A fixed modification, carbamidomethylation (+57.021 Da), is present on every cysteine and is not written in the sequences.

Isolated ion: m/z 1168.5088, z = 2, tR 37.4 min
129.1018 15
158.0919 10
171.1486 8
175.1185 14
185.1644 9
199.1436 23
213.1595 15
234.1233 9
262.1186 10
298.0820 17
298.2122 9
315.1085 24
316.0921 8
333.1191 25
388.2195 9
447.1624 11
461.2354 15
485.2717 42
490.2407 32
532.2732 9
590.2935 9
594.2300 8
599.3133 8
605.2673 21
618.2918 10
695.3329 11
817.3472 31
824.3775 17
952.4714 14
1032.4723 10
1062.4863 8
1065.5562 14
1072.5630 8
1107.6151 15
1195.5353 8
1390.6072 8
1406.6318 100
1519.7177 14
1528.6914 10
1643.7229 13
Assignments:
- 461.2354: y(4)
- 532.2732: y(5) +A
- 695.3329: y(6) +Y
- 824.3775: y(7) +E
- 952.4714: y(8) +K
- 1065.5562: y(9) +L
- 1528.6914: y(13)
- 1643.7229: y(14) +D
- 333.1191: b(2) +NW[Dioxidation]
- 447.1624: b(3) +N
- 594.2300: b(4) +F
- 129.1018: y(1)-H2O
- 315.1085: b(2)-H2O
- 316.0921: b(2)-NH3
Top hit: NW[Dioxidation]NFVDSTCDLKEYAGQEK
Confidence: high
Intensity explained: 30%; Cleavages seen: 11 of 18; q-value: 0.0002

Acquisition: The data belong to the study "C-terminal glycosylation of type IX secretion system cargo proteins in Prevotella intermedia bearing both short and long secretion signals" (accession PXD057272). The sample is from Prevotella intermedia ATCC 25611 = DSM 20706. Sample details: strain: ATCC 25611; medium: brain-heart infusion and tryptic soy broth with hemin, vitamin K and cysteine; time: 24 h growth. The protease here was trypsin. For these measurements the instrument was Orbitrap Fusion Lumos.